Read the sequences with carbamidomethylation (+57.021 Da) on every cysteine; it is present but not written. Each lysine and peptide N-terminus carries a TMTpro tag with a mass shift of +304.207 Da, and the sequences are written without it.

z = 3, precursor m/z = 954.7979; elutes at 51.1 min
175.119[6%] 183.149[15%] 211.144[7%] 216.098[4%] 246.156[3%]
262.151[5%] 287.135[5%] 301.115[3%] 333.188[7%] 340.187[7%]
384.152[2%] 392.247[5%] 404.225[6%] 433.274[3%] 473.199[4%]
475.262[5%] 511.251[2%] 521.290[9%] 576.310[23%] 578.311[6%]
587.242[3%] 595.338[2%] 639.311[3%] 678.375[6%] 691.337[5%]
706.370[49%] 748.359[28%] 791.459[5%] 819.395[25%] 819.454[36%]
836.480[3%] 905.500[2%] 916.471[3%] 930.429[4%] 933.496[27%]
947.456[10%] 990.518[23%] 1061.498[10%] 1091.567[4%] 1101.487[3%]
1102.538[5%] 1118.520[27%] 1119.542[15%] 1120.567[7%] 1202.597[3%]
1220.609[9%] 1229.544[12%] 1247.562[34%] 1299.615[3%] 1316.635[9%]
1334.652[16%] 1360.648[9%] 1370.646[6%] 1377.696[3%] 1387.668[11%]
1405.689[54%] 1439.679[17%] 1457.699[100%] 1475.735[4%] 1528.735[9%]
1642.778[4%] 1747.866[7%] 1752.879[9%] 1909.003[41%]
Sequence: SEGQLNGETNAPIEGNQAGDTAASAR (0.99)
Mods: only the fixed ones
Explained intensity: 85%
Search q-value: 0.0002
Neutral mass: 2861.372 Da
Labelled peaks:
y1 175.119
y2 246.156
y3 333.188
y4 404.225
y5 475.262
y6 576.310
y7 691.337
y8 748.359
y9 819.395
y10 947.456
y11 1061.498
y12 1118.520
y13 1247.562
y14 1360.648
y15 1457.699
y16 1528.735
y17 1642.778
b1 392.247
b2 521.290
b3 578.311
b4 706.370
b5 819.454
b6 933.496
b7 990.518
b9 1220.609
b10 1334.652
b11 1405.689
y10-NH3 930.429
y12-NH3 1101.487
y13-H2O 1229.544
y15-H2O 1439.679
b6-NH3 916.471
b8-NH3 1102.538
b9-H2O 1202.597
b10-H2O 1316.635
b11-H2O 1387.668
a4 678.375
a5 791.459
a6 905.500
a11 1377.696
internal PI-CO 183.149
internal PI 211.144
internal TN 216.098
internal TNA 287.135
internal NGE 301.115
internal PIE 340.187
internal PIEGN 511.251
internal PIEGNQ 639.311

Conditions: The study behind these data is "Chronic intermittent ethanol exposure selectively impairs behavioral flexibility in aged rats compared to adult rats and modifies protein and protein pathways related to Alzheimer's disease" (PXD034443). Species: Rattus norvegicus. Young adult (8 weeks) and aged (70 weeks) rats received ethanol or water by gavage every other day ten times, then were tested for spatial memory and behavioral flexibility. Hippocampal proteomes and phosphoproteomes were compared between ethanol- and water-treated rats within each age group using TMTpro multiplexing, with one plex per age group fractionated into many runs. Conditions of this sample: material: hippocampus; time: young adult (8 weeks old at start); tmt mix: ethanol gavage and water gavage rats; fraction: 3. Cleavage enzyme: trypsin. For these measurements the instrument was Q Exactive HF.